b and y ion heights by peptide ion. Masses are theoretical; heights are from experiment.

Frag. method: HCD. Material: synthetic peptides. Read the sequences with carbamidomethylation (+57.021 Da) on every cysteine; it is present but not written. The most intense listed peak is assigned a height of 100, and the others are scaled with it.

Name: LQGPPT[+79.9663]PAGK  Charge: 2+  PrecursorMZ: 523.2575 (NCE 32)
147.11;13 (y1) / 204.13;10 (y2) / 242.15;62 (b2)
275.17;4 (y3) / 299.17;15 (b3) / 372.22;63 (y4)
374.18;17 (y7^2) / 402.69;3 (y8^2) / 553.24;6 (y5)
650.29;22 (y6) / 747.34;23 (y7) / 804.37;100 (y8)

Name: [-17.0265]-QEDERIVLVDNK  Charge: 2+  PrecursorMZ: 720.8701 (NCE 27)
147.11;16 (y1) / 261.16;97 (y2) / 376.18;41 (y3)
377.67;1 (b6^2) / 427.21;3 (b7^2) / 475.25;14 (y4)
478.80;5 (y8^2) / 483.75;3 (b8^2) / 533.28;1 (b9^2)
543.32;45 (y9^2) / 588.34;13 (y5) / 600.83;5 (y10^2)
641.25;4 (b5) / 687.40;5 (y6) / 754.34;7 (b6)
800.49;2 (y7) / 853.41;29 (b7) / 966.49;37 (b8)
1065.56;52 (b9) / 1180.58;100 (b10) / 1294.63;18 (b11)

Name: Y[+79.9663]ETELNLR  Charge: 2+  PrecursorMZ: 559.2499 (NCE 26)
175.12;13 (y1) / 288.20;10 (y2) / 373.08;41 (b2)
373.21;2 (y6^2) / 402.25;30 (y3) / 474.13;11 (b3)
515.33;43 (y4) / 603.17;4 (b4) / 644.37;36 (y5)
716.25;2 (b5) / 745.42;100 (y6) / 874.46;6 (y7)